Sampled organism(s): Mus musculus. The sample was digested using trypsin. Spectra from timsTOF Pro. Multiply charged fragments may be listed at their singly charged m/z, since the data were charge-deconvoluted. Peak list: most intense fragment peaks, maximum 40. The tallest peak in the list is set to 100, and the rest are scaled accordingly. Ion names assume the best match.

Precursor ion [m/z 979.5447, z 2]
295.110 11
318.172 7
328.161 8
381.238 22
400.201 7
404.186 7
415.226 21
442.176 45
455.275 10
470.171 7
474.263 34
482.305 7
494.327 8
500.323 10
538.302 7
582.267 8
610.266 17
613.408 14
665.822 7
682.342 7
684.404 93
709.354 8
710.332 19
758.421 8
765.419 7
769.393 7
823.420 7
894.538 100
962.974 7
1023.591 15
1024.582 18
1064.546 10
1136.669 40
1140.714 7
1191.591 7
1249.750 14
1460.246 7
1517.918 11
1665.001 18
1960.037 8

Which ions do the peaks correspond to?
b2 = 295.110; int GQAA = 328.161; b3 = 442.176; y5 = 474.263; b5 = 610.266; y7 = 684.404; b7-CH4SO = 758.421; y9 = 894.538; y10 = 1023.591; b9 = 1064.546; y11 = 1136.669; y12 = 1249.750

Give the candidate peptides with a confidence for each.
FM[Oxidation]FPAVIIEPIPIGQAAK, 99%

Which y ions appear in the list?
y5, y7, y9, y10, y11 and y12.

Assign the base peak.
m/z 894.538 is due to y9, that is, the last 9 residues (PIPIGQAAK), charge 1+.